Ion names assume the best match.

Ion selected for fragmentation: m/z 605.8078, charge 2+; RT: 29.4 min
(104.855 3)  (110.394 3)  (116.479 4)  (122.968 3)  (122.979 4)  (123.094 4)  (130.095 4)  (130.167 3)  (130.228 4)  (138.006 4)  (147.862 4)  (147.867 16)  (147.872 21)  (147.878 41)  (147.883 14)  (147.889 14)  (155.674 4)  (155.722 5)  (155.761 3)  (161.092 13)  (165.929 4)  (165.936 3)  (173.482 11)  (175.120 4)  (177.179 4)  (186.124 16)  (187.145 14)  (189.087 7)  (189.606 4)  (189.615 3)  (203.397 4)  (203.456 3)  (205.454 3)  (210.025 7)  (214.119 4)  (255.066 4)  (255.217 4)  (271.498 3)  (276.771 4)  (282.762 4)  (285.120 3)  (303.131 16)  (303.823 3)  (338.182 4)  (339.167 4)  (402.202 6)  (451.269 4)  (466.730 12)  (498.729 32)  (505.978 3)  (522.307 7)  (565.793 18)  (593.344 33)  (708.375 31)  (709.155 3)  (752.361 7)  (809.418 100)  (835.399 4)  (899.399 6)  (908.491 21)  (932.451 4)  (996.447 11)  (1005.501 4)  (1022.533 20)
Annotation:
y1	175.12
y2	338.18
y3	451.27
y4	522.31
y5	593.34
y6	708.38
y7	809.42
y8	908.49
y9	1022.53
b2	189.09
b3	303.13
b4	402.20
y9-NH3	1005.50
b3-H2O	285.12
a2	161.09
int(NV-CO)	186.12
int(NV)	214.12
Candidate sequences: {"TSNVTDAAIYR": "almost certain, 99%"}
Modifications: none; Precursor error: +1.7 ppm; Share of listed intensity explained: 46%; Bonds covered: 9 of 10; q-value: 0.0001; From protein: Transcriptional regulator, TetR family (DVU_0629, Q72EE9); Measured neutral mass: 1209.601 Da; Order taken from the database: T1-S2

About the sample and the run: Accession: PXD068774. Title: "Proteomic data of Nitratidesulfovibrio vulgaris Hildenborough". Biological source: Nitratidesulfovibrio vulgaris str. Hildenborough. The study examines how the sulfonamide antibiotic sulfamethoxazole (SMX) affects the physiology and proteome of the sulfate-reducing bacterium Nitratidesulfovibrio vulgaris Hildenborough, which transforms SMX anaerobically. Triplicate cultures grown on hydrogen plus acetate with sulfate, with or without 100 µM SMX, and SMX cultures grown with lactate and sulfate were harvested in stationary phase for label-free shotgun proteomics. For digestion, trypsin was used. Acquired on Orbitrap Fusion with HCD.